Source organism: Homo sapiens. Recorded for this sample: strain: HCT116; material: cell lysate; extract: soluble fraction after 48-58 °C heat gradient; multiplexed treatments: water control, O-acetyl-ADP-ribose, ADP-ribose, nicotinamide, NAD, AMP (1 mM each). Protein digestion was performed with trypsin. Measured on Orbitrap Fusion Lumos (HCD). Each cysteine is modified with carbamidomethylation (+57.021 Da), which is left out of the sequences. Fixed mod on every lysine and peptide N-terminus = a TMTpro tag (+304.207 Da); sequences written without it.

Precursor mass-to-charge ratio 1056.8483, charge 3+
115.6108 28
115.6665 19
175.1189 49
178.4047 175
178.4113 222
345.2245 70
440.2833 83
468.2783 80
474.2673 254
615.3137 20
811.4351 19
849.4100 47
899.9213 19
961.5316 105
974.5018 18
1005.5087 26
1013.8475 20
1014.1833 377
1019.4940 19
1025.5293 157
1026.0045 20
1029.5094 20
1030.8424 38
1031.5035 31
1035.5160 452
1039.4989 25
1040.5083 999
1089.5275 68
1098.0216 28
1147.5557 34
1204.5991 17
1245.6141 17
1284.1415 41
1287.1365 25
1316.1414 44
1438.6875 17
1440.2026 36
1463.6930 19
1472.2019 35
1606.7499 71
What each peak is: y1 +R = 175.1189 | y3 +GL = 345.2245 | y4 +E = 474.2673 | y7 +PYD = 849.4100 | y8 +R = 1005.5087 | y17++ = 899.9213 | y20++ +PAI = 1040.5083 | y21++ +D = 1098.0216 | y22++ +V = 1147.5557 | b1 +Y = 468.2783 | b2 +M[Oxidation] = 615.3137 | b5 +M[Oxidation]IV = 974.5018 | b6 +D = 1089.5275 | y13-NH3 = 1463.6930 | y15-H2O = 1606.7499 | y20-H2O++ = 1031.5035 | b4-CH4SO = 811.4351 | b6-CH4SO = 1025.5293 | a1 = 440.2833 | parent-CH4SO+++ = 1035.5160
Top hit: YM[Oxidation]M[Oxidation]IVDPAISSSGPAGSYRPYDEGLR
Estimated probability: 90%
Could also be: none found
Precursor error: +0.1 ppm | Explained intensity: 66% | Bonds covered: 11 of 25 | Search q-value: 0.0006 | Taxon: Homo sapiens | Measured neutral mass: 3167.523 Da | Order not fixed by the main ion series: M3-I4, P7-I9, S10-Y18, P20-D22, G24-L25